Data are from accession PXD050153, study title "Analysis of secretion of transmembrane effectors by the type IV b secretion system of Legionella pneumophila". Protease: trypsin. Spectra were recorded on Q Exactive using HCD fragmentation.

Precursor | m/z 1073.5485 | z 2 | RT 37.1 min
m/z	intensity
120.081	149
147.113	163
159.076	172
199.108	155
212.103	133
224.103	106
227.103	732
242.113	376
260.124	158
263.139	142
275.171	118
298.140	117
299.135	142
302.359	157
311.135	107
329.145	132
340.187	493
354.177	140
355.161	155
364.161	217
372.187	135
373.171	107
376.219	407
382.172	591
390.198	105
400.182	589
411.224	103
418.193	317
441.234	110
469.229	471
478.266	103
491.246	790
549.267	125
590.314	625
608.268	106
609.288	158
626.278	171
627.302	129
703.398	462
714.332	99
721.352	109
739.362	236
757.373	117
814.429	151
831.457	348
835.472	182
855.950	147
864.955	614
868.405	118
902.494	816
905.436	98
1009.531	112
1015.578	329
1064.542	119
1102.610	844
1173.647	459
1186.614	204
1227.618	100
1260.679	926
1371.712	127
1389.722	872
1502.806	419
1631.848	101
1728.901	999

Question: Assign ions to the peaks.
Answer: 147.113 (y1) | 275.171 (y2) | 376.219 (y3) | 491.246 (y4) | 590.314 (y5) | 703.398 (y6) | 831.457 (y7) | 902.494 (y8) | 1015.578 (y9) | 1102.610 (y10) | 1173.647 (y11) | 1260.679 (y12) | 1389.722 (y13) | 1502.806 (y14) | 1631.848 (y15) | 1728.901 (y16) | 864.955 (y16^2) | 159.076 (b2) | 260.124 (b3) | 418.193 (b5) | 757.373 (b8) | 814.429 (y7-NH3) | 1371.712 (y13-H2O) | 855.950 (y16-H2O^2) | 242.113 (b3-H2O) | 299.135 (b4-H2O) | 400.182 (b5-H2O) | 626.278 (b7-H2O) | 739.362 (b8-H2O) | 868.405 (b9-H2O) | 390.198 (a5) | 1064.542 (precursor-H2O^2) | 199.108 (internal-TP) | 227.103 (internal-PE) | 340.187 (internal-PEI) | 441.234 (internal-TPEI) | 469.229 (internal-PEIE) | 627.302 (internal-PEIESA)

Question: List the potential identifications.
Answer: ASTGTPEIESASLAQIVDTQK (99%)

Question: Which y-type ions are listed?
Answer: y1, y2, y3, y4, y5, y6, y7, y8, y9, y10, y11, y12, y13, y14, y15 and y16.

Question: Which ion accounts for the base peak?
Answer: That's y16 at m/z 1728.901, in other words the last 16 residues (PEIESASLAQIVDTQK), charge 1+.

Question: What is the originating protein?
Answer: Inclusion membrane protein A (JBJ86_05480, A0AAN5PIM6), residues 34 to 54.